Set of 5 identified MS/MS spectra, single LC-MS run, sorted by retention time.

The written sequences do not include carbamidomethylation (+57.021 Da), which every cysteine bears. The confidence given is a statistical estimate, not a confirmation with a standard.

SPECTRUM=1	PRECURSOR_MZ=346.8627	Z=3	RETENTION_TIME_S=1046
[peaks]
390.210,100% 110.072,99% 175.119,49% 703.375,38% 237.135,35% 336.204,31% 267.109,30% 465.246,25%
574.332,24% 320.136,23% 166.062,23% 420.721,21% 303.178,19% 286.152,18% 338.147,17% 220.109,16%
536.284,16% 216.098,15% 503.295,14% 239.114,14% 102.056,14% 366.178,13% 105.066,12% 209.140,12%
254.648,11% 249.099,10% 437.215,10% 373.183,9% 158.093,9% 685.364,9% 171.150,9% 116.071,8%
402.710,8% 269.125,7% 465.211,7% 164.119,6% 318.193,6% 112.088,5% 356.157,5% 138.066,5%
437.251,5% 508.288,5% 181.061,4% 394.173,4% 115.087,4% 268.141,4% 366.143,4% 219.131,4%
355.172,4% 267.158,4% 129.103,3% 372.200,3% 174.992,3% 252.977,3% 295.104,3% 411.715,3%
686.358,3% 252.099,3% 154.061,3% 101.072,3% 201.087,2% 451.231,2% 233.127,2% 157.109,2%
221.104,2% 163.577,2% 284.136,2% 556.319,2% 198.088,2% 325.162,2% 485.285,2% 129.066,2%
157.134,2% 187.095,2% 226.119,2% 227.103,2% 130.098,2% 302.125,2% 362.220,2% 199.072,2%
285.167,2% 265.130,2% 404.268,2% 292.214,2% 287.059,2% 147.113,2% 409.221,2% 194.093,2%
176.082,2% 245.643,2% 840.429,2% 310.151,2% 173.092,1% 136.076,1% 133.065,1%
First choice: VVHEALSQR
Confidence: 99%
Next best: n/a
Labelled peaks:
* 175.119 = y1 +R
* 303.178 = y2 +Q
* 390.210 = y3 +S
* 503.295 = y4 +L
* 574.332 = y5 +A
* 703.375 = y6 +E
* 840.429 = y7 +H
* 420.721 = y7++
* 336.204 = b3 +VVH
* 465.246 = b4 +E
* 233.127 = b4++
* 536.284 = b5 +A
* 157.109 = y1-H2O
* 158.093 = y1-NH3
* 285.167 = y2-H2O
* 286.152 = y2-NH3
* 372.200 = y3-H2O
* 373.183 = y3-NH3
* 187.095 = y3-NH3++
* 485.285 = y4-H2O
* 556.319 = y5-H2O
* 685.364 = y6-H2O
* 411.715 = y7-H2O++
* 318.193 = b3-H2O
* 171.150 = a2
* 437.251 = a4
* 508.288 = a5
* 173.092 = internal-EA-CO
* 198.088 = internal-SQ-H2O
* 201.087 = internal-EA
* 209.140 = internal-VH-CO
* 216.098 = internal-SQ
* 237.135 = internal-VH
* 239.114 = internal-HE-CO
* 249.099 = internal-HE-H2O
* 267.109 = internal-HE
* 320.136 = internal-HEA-H2O
* 338.147 = internal-HEA
* 366.178 = internal-VHE
* 437.215 = internal-VHEA
* 451.231 = internal-HEAL
* 101.072 = immonium Q
* 102.056 = immonium E
* 110.072 = immonium H
* 112.088 = immonium R-NH3

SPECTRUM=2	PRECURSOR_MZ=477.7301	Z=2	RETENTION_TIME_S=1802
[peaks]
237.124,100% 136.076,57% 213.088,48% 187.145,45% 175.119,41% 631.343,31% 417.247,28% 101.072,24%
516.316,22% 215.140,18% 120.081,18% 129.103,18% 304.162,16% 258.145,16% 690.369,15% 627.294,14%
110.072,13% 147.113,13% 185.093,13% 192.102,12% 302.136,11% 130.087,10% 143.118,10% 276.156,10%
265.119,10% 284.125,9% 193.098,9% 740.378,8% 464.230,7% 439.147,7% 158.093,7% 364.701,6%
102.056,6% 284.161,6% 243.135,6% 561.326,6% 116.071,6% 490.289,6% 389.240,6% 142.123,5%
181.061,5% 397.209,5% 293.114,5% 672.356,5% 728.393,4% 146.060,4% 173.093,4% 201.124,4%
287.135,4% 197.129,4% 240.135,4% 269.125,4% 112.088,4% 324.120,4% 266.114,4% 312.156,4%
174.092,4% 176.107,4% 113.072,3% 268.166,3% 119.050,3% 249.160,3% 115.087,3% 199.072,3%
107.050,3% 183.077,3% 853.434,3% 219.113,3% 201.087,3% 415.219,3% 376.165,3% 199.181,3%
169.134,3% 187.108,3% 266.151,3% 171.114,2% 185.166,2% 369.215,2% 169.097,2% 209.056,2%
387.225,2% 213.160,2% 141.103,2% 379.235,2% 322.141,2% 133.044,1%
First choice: (-17.03)-QDPDVIER
Confidence: 99%
Next best: n/a
Labelled peaks:
* 175.119 = y1 +R
* 304.162 = y2 +E
* 417.247 = y3 +I
* 516.316 = y4 +V
* 631.343 = y5 +D
* 728.393 = y6 +P
* 364.701 = y6++
* 324.120 = b3 +(-17.03)-QDP
* 439.147 = b4 +D
* 158.093 = y1-NH3
* 287.135 = y2-NH3
* 209.056 = b2-H2O
* 199.072 = a2
* 312.156 = internal-PDV
* 101.072 = immonium Q
* 102.056 = immonium E
* 112.088 = immonium R-NH3

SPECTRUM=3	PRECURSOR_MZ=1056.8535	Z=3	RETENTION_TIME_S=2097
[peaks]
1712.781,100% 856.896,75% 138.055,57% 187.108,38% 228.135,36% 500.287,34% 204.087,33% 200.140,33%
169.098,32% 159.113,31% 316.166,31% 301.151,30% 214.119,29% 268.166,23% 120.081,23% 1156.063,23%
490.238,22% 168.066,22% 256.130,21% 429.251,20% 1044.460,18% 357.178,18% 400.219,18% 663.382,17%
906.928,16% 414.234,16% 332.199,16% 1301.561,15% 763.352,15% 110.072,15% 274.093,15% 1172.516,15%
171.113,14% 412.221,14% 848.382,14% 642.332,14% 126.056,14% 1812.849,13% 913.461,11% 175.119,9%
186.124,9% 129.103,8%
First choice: VSVNLEESPAFLAVPGEKEQGSHCISGNGR
Confidence: 90%
Next best: n/a
Labelled peaks:
* 175.119 = y1 +R
* 490.238 = y5
* 763.352 = y7 +CI
* 1044.460 = y10 +GSH
* 1172.516 = y11 +Q
* 1301.561 = y12 +E
* 1712.781 = y16
* 856.896 = y16++
* 1156.063 = y22++
* 187.108 = b2 +VS
* 400.219 = b4 +VN
* 848.382 = y16-NH3++
* 169.098 = b2-H2O
* 268.166 = b3-H2O
* 159.113 = a2
* 171.113 = internal-AV
* 186.124 = internal-VN-CO
* 200.140 = internal-NL-CO
* 214.119 = internal-VN
* 228.135 = internal-NL
* 256.130 = internal-SPA
* 301.151 = internal-SVN
* 316.166 = internal-PAF
* 332.199 = internal-AFL
* 357.178 = internal-NLE
* 412.221 = internal-PGEK
* 414.234 = internal-SVNL
* 429.251 = internal-PAFL
* 500.287 = internal-PAFLA
* 110.072 = immonium H
* 120.081 = immonium F

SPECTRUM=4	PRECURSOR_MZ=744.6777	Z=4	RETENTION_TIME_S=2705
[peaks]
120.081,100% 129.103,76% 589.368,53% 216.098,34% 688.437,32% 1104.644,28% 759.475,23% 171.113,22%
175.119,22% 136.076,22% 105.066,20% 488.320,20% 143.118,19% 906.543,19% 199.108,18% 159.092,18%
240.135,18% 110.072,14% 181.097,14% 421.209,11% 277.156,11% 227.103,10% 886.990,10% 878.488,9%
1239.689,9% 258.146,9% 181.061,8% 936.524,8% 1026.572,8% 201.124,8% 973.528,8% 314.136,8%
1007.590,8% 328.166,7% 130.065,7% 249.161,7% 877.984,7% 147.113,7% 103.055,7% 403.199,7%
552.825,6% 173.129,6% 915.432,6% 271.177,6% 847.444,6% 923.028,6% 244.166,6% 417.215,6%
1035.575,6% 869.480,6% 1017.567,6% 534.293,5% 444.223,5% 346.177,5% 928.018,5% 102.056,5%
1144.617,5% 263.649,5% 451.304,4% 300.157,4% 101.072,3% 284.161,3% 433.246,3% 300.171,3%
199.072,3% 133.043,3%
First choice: EKYLVFKPLREPGQSVPTFAVTSLLR
Confidence: 90%
Next best: n/a
Labelled peaks:
* 175.119 = y1 +R
* 488.320 = y4 +SLL
* 589.368 = y5 +T
* 688.437 = y6 +V
* 759.475 = y7 +A
* 906.543 = y8 +F
* 1007.590 = y9 +T
* 1104.644 = y10 +P
* 552.825 = y10++
* 258.146 = b2 +EK
* 421.209 = b3 +Y
* 534.293 = b4 +L
* 886.990 = b15++
* 936.524 = b16++ +V
* 1035.575 = b18++ +PT
* 271.177 = y2-NH3
* 240.135 = b2-H2O
* 403.199 = b3-H2O
* 877.984 = b15-H2O++
* 928.018 = b16-NH3++
* 1026.572 = b18-H2O++
* 102.056 = a1
* 143.118 = internal-AV-CO
* 171.113 = internal-AV
* 173.129 = internal-VT-CO
* 181.097 = internal-PT-H2O
* 199.108 = internal-PT
* 201.124 = internal-VT
* 216.098 = internal-QS
* 227.103 = internal-EP
* 249.161 = internal-YL-CO
* 277.156 = internal-YL
* 284.161 = internal-SVP
* 328.166 = internal-PTF-H2O
* 346.177 = internal-PTF
* 417.215 = internal-PTFA
* 101.072 = immonium Q
* 120.081 = immonium F
* 136.076 = immonium Y
* 878.488 = b15-H2O++ 13C

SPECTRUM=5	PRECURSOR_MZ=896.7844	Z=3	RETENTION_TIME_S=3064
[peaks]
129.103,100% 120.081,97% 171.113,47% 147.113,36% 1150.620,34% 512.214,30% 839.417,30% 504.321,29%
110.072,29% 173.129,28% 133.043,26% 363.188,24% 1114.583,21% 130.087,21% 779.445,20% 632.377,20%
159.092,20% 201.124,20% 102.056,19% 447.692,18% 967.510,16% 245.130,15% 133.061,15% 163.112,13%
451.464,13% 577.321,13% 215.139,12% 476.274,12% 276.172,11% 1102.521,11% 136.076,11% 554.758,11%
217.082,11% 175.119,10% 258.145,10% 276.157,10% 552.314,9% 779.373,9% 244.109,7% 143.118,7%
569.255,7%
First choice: LGACDNTLKELMEVFKFDTISEK
Confidence: 90%
Next best: n/a
Labelled peaks:
* 147.113 = y1 +K
* 276.157 = y2 +E
* 363.188 = y3 +S
* 476.274 = y4 +I
* 577.321 = y5 +T
* 839.417 = y7 +FD
* 967.510 = y8 +K
* 1114.583 = y9 +F
* 171.113 = b2 +LG
* 1102.521 = b10
* 129.103 = y1-H2O
* 130.087 = y1-NH3
* 258.145 = y2-H2O
* 779.373 = b14-NH3++
* 143.118 = a2
* 173.129 = internal-IS-CO
* 201.124 = internal-IS
* 215.139 = internal-TL
* 217.082 = internal-DT
* 276.172 = internal-FK
* 102.056 = immonium E
* 120.081 = immonium F
* 133.043 = immonium C(cam)

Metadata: organism=Equus caballus. Sample conditions: material: synovial fluid; extract: native (no depletion). The protease used was trypsin. Measured on Q Exactive.